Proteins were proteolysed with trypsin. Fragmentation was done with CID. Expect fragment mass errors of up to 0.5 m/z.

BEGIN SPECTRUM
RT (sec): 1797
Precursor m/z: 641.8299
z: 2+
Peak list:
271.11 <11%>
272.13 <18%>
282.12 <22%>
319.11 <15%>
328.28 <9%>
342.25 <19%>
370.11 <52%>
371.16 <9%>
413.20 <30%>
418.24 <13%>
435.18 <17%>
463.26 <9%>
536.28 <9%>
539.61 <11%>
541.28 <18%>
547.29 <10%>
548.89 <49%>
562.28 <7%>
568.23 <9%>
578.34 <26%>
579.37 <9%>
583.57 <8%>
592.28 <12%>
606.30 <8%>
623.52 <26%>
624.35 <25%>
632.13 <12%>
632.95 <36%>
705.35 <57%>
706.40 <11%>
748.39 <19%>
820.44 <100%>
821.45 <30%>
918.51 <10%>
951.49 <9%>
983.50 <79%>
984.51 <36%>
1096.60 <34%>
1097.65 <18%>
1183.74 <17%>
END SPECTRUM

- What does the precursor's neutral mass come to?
  From (m/z − 1.00728) × 2 we get 1281.645 Da.

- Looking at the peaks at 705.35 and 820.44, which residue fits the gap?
  The distance between the peaks is 115.09, which fits the residue mass of aspartate (D), 115.03.

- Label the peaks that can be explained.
  y3 +TAK at 319.11, y4 +V at 418.24, y5 +E at 547.29, y7 +GT at 705.35, y8 +D at 820.44, y9 +Y at 983.50, y10 +L at 1096.60, y10++ at 548.89, y11 +S at 1183.74, y11++ at 592.28, b4 at 463.26, b5 +D at 578.34, y11-H2O++ at 583.57, b3-H2O at 282.12, a3 at 272.13, precursor-H2O++ at 632.95, b5 isotope at 579.37, y7 isotope at 706.40, y8 isotope at 821.45, y9 isotope at 984.51, y10 isotope at 1097.65

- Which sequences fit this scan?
  #1 VSLYDGTEVTAK (near certain, 99%)

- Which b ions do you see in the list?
  b4 and b5.

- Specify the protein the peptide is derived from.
  Serine protease Do-like HtrA (htrA, O34358), residues 189 to 200.

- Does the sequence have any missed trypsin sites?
  No missed cleavages.

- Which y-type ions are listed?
  y3, y4, y5, y7, y8, y9, y10 and y11.